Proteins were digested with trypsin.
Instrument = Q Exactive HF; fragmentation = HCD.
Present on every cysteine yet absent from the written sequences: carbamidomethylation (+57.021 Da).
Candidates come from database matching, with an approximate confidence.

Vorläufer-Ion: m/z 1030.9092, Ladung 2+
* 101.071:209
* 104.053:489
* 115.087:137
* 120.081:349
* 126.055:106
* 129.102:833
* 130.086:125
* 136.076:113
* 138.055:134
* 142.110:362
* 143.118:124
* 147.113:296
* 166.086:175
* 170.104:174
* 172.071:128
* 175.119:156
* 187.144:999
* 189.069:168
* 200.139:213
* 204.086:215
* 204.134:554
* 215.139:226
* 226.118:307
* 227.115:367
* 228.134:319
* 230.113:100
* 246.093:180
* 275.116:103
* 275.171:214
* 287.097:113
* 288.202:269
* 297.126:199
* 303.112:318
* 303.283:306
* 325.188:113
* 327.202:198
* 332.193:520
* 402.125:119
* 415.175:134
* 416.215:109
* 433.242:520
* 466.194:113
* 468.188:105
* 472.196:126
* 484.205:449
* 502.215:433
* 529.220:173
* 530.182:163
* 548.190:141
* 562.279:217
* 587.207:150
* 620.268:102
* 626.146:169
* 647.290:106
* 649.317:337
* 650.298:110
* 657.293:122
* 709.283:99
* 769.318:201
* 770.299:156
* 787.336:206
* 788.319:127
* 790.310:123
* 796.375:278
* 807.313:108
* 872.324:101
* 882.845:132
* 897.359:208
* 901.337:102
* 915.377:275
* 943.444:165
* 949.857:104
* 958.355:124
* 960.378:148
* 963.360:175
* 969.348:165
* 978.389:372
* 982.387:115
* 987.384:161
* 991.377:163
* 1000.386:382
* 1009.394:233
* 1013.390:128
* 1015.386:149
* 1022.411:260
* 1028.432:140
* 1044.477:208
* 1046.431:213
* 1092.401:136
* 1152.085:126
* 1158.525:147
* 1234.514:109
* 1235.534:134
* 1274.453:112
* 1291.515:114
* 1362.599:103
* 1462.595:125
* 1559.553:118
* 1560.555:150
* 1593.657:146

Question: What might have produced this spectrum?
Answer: EEKDPGMGAMGGMGGGMGGGMF - very strong, 99%

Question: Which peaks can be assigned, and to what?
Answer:
* 104.053 = immonium M
* 120.081 = immonium F
* 166.086 = y1
* 172.071 = internal GGG
* 246.093 = internal GMG
* 297.126 = y2
* 303.112 = internal GGMG
* 468.188 = y5
* 484.205 = b4-H2O
* 502.215 = b4
* 769.318 = b7-H2O
* 770.299 = y9
* 787.336 = b7
* 788.319 = b17-H2O++
* 882.845 = b20++
* 901.337 = y10
* 915.377 = b9
* 958.355 = y11
* 1015.386 = y12
* 1028.432 = b10-H2O
* 1046.431 = b10
* 1274.453 = y15
* 1291.515 = b13
* 1462.595 = b16

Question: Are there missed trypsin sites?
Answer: The number of missed sites is 1: after K3.